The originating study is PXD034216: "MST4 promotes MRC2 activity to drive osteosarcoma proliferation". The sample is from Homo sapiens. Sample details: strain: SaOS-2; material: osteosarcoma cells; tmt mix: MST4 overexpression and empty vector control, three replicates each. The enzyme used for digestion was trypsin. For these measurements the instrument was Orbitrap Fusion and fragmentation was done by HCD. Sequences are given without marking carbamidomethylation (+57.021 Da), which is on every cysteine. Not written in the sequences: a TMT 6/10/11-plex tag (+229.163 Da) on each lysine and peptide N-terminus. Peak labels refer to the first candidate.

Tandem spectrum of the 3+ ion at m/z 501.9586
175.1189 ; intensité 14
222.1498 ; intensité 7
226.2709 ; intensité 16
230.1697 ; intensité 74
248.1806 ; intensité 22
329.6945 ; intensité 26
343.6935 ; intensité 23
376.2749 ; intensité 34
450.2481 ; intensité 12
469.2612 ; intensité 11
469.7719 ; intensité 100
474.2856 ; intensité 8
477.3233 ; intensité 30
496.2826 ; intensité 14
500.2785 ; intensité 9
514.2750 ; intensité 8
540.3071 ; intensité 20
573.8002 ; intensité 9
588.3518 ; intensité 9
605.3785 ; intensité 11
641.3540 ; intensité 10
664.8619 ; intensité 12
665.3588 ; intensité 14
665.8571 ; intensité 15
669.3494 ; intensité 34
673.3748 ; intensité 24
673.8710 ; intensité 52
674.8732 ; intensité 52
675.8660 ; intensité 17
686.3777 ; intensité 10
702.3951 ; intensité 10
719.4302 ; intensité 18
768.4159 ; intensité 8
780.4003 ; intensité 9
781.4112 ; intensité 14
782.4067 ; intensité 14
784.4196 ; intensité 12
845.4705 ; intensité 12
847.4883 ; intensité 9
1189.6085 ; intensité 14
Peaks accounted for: 376.2749 (y(1)), 477.3233 (y(2)), 605.3785 (y(3)), 719.4302 (y(4)), 222.1498 (b(2)++), 686.3777 (b(4)), 343.6935 (b(4)++), 450.2481 (b(6)++), 514.2750 (b(7)++), 588.3518 (y(3)-NH3), 702.3951 (y(4)-NH3), 540.3071 (b(3)-NH3), 669.3494 (b(4)-NH3), 768.4159 (b(5)-NH3), 496.2826 (prec-NH3+++), 230.1697 (intact tag)
Candidates, best first:
1) GRNEVNQTK - confident
PTMs: only the fixed ones
Precursor error: -2.1 ppm
Backbone bonds with an ion: 6 of 8
From protein: tRNA-specific adenosine deaminase 2 (ADAT2, Q7Z6V5)
Species: Homo sapiens
Residues the ladder does not order: G1-R2, N3-E4